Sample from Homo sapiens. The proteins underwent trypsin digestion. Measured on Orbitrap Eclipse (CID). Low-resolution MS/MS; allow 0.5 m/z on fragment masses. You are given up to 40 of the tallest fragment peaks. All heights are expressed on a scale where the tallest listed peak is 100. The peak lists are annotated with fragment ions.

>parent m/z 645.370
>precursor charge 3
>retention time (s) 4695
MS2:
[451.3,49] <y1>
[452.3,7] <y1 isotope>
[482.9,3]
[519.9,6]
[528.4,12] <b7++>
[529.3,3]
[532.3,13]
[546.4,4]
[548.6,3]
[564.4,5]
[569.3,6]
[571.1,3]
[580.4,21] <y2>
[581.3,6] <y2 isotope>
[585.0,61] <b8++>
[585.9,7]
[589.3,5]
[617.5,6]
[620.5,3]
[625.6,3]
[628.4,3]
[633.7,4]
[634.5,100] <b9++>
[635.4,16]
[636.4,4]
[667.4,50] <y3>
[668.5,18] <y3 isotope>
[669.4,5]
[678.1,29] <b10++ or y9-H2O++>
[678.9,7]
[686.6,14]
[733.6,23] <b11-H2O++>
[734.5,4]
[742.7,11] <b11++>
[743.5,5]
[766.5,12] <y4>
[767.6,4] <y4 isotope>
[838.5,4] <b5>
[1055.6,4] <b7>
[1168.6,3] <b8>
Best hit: (tmtpro)-SLGYLC(cam)GLVSEK(tmtpro) (confidence 99%)
Calculated monoisotopic mass: 1933.0840 Da
Backbone bonds with an ion: 6 of 11
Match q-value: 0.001
Protein match: Trafficking protein particle complex subunit 10 (TRAPPC10, P48553)
Species: Homo sapiens
Observed mass: 1933.088 Da
Residues the ladder does not order: S1-L5, C6-G7